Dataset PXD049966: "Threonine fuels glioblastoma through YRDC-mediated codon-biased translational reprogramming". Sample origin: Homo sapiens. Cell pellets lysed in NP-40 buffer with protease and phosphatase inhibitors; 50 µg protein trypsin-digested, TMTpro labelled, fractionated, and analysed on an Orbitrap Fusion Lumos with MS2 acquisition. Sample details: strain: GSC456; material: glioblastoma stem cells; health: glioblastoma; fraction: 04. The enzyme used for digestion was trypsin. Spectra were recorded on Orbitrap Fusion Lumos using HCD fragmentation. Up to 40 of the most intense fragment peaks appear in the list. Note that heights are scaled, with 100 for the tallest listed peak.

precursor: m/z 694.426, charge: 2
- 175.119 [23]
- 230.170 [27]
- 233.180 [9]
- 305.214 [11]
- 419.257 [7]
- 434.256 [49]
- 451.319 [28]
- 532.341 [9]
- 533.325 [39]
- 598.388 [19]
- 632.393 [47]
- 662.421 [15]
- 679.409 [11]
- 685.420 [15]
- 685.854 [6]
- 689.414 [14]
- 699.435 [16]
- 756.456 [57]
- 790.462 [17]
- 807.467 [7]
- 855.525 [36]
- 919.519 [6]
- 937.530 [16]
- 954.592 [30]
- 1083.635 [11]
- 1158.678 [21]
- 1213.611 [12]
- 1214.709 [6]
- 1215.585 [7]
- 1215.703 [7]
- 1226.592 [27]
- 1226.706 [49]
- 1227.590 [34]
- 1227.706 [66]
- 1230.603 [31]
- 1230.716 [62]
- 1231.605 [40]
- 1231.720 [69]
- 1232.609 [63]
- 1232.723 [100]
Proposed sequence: [+304.2071]-EVVGTFK[+304.2071] [0.99]
Modified residues: a TMTpro tag on the N-terminus and a TMTpro tag on K7
Molecular formula: C52[13C]14H108N10[15N]4O17
Monoisotopic mass: 1386.8368 Da
Bonds covered: 6 of 6
Protein's organism: Homo sapiens
Order not fixed by the main ion series: none
Peak labels:
- 175.119 [23] ?
- 230.170 [27] ?
- 233.180 [9] ?
- 305.214 [11] tag ion
- 419.257 [7] y5-H2O²⁺
- 434.256 [49] b1
- 451.319 [28] y1
- 532.341 [9] ?
- 533.325 [39] b2
- 598.388 [19] y2
- 632.393 [47] b3
- 662.421 [15] ?
- 679.409 [11] ?
- 685.420 [15] p-H2O²⁺
- 685.854 [6] ?
- 689.414 [14] b4
- 699.435 [16] y3
- 756.456 [57] y4
- 790.462 [17] b5
- 807.467 [7] ?
- 855.525 [36] y5
- 919.519 [6] b6-H2O
- 937.530 [16] b6
- 954.592 [30] y6
- 1083.635 [11] ?
- 1158.678 [21] ?
- 1213.611 [12] ?
- 1214.709 [6] ?
- 1215.585 [7] ?
- 1215.703 [7] ?
- 1226.592 [27] ?
- 1226.706 [49] ?
- 1227.590 [34] ?
- 1227.706 [66] ?
- 1230.603 [31] ?
- 1230.716 [62] ?
- 1231.605 [40] ?
- 1231.720 [69] ?
- 1232.609 [63] ?
- 1232.723 [100] ?